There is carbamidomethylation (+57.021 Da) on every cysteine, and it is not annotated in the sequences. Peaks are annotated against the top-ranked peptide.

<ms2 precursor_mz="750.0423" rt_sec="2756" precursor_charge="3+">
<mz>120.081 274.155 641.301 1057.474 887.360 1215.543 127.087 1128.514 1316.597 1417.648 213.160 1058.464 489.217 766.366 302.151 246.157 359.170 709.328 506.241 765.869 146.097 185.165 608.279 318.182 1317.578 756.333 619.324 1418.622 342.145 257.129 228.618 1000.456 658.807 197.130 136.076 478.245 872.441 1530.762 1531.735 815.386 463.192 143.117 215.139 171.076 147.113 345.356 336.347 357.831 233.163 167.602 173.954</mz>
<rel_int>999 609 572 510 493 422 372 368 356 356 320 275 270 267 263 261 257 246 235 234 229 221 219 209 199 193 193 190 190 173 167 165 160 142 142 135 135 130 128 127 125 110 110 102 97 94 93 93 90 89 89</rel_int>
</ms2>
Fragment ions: 246.157 y2; 641.301 y5; 756.333 y6; 887.360 y7; 1000.456 y8; 1057.474 y9; 1128.514 y10; 1215.543 y11; 608.279 y11^2+; 1316.597 y12; 658.807 y12^2+; 1417.648 y13; 709.328 y13^2+; 765.869 y14^2+; 815.386 y15^2+; 302.151 b2; 359.170 b3; 506.241 b4; 619.324 b5; 342.145 b3-17; 489.217 b4-17; 127.087 a1; 274.155 a2; 478.245 a4; 185.165 internal-IV-28; 197.130 internal-LT-18; 213.160 internal-IV; 215.139 internal-LT; 318.182 internal-GFI; 120.081 imm(F); 766.366 y14^2+ M+1
Peptide: (+26)-QFGFIVLTTSAGIMDHEEAR
Estimated confidence: 0.85
PTMs: an acetaldehyde adduct on the N-terminus
Bond coverage: 15 of 19
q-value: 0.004
Source protein: Small ribosomal subunit protein uS8 (RPS15A, P62244)
Taxon: Homo sapiens
Observed mass: 2247.105 Da

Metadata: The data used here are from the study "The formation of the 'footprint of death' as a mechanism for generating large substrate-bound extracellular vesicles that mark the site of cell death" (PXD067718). The sample derives from Homo sapiens. Conditions of this sample: strain: A431; treatment: BH3-mimetic cocktail (ABT-737 plus S63845); dose: 2.5 µM ABT-737, 0.5 µM S63845. The peptides result from digestion with trypsin. Fragmentation by HCD; spectra measured on Orbitrap Eclipse.